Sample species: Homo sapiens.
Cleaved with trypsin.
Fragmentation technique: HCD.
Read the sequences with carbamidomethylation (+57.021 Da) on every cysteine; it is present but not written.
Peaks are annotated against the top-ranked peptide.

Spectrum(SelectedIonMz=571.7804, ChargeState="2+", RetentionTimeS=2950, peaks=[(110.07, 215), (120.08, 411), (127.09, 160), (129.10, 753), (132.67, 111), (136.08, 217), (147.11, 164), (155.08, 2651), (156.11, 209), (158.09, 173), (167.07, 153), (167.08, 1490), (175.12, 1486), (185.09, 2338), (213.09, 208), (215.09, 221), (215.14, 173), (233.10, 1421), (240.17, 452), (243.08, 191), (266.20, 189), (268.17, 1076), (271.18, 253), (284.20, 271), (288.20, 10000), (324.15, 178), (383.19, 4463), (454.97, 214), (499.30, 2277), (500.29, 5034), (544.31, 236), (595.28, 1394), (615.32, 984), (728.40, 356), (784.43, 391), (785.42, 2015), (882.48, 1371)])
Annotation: y1 = 175.12, y2 = 288.20, y4 = 500.29, y5 = 615.32, y6 = 728.40, y7 = 785.42, y8 = 882.48, y1-NH3 = 158.09, y2-NH3 = 271.18, b2-H2O = 243.08, a2 = 233.10, internal PG-CO = 127.09, internal PG = 155.08, internal DP-CO = 185.09, internal DP = 213.09, internal PGL = 268.17, internal PGLD = 383.19, internal PGLDPN(deam) = 595.28
Best candidate: EMPGLDPN(deam)LR
ID confidence: 0.99
Modifications: deamidation on N8 | Theoretical neutral mass: 1141.5438 Da | From protein: S1 RNA-binding domain-containing protein 1 (SRBD1, Q8N5C6) | Protein positions: 644-653 | Protein's organism: Homo sapiens | Precursor neutral mass: 1141.546 Da | Order taken from the database: E1-M2, P7-N8